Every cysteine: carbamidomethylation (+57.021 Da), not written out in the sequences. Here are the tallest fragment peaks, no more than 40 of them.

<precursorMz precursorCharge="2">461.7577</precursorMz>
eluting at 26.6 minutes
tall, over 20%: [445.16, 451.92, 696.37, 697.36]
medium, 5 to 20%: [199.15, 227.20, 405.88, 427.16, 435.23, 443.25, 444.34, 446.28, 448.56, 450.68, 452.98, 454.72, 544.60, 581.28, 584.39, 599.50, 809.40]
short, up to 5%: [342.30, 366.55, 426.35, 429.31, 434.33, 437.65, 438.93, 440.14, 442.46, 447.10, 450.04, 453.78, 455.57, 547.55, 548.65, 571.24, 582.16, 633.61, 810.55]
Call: ILDMFVGK
P(correct): 0.98
Modifications: none
Molecular formula: C43H71N9O11S
Cleavages seen: 3 of 7
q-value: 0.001
Observed mass: 921.501 Da
Order not shown by the fragments: M4-K8
Fragment matches:
696.37	y6
697.36	y6 M+1
199.15	a2
227.20	b2
809.40	y7
581.28	y5
342.30	b3
810.55	y7 M+1

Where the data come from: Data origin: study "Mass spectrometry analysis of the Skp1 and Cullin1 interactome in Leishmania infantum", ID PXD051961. Organism(s): Leishmania infantum. Proteins were cut into peptides with trypsin. Spectra were recorded on LTQ Orbitrap Velos using CID fragmentation. Fragment m/z values are accurate only to about 0.5.